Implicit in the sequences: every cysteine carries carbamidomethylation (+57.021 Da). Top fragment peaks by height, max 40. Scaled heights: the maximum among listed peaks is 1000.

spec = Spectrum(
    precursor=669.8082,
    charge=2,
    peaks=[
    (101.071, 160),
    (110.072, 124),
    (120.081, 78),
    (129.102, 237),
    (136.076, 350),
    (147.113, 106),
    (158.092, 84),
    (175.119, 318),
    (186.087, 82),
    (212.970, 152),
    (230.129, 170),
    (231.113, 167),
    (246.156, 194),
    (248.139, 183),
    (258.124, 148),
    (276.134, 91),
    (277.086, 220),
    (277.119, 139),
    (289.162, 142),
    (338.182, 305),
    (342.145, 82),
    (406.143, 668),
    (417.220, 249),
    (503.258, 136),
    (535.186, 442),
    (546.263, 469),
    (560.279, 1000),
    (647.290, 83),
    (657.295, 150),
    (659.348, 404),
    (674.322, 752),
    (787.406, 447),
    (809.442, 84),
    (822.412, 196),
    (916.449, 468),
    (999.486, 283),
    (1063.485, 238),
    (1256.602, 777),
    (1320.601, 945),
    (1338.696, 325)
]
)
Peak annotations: 175.119 is y1 +R, 289.162 is y2 +N, 417.220 is y3 +Q, 546.263 is y4 +E, 674.322 is y5 +Q, 787.406 is y6 +L, 916.449 is y7 +E, 1063.485 is y8 +M(+15.99), 276.134 is b2 +QF, 158.092 is y1-17, 657.295 is y5-17, 999.486 is y8-64, 258.124 is b2-18, 406.143 is b3-17, 535.186 is b4-17, 647.290 is b5-18, 101.071 is a1, 248.139 is a2, 277.086 is M(+15.99)E internal, 120.081 is immonium F
Candidates, best first:
1) QFM(+15.99)ELQEQNR (99%)
Chemical formula: C55H87N17O20S
Precursor mass error: -1.2 ppm
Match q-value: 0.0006
Observed mass: 1337.602 Da
Residues the ladder does not order: Q1-F2

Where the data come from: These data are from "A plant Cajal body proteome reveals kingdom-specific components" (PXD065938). Sample from Nicotiana benthamiana. Recorded for this sample: material: leaf; extract: streptavidin-enriched biotinylated proteins; treatment: biotin labelling; method: Q Exactive HF, top7; pooled peak list. Protein cleavage by trypsin. Note that fragments of known charge are reported as if singly charged.